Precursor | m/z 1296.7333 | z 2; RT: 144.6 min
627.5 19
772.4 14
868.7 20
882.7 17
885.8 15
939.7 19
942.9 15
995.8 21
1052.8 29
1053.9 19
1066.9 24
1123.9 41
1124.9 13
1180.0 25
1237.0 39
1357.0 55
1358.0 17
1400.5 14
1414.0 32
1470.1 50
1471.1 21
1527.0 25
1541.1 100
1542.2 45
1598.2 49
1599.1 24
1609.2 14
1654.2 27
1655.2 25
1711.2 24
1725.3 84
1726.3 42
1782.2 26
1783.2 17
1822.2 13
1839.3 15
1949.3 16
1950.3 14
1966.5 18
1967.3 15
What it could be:
1. [+57.0215]-KVVQDQIALAINEEVLALEAAGIK | 20%
2. K[+57.0215]VVQDQIALAINEEVLALEAAGIK | 10%
The site of the modification is ambiguous.
Peaks accounted for for the first candidate: 627.5: b5+, 868.7: b7+, 885.8: y9+, 939.7: b8+, 1052.8: b9+, 1053.9: b9+ iso1, 1123.9: b10+, 1124.9: b10+ iso1, 1237.0: b11+, 1357.0: y13+, 1358.0: y13+ iso1, 1470.1: y14+, 1471.1: y14+ iso1, 1541.1: y15+, 1542.2: y15+ iso1, 1609.2: b14+, 1654.2: y16+, 1655.2: y16+ iso1, 1725.3: y17+, 1726.3: y17+ iso1, 1949.3: y19-NH3+, 1950.3: y19-NH3+ iso1, 1966.5: y19+, 1967.3: y19+ iso1

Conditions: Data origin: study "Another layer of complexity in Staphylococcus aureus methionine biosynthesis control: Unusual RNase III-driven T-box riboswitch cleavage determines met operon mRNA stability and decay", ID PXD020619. Source organism: Staphylococcus aureus subsp. aureus str. Newman. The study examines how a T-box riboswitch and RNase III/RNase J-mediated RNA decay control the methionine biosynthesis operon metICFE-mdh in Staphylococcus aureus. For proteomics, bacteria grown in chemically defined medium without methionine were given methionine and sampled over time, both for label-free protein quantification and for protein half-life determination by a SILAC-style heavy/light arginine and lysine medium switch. Experimental condition: strain: Newman; material: cells; medium: chemically defined medium without methionine; treatment: methionine addition after methionine deprivation; dose: 10 mM methionine; time: 60 min after methionine addition; method: Orbitrap Elite, label-free. Proteolysis was carried out with trypsin. Which fragmentation method? CID. Fragments were measured at unit resolution, so match them within 0.5 m/z.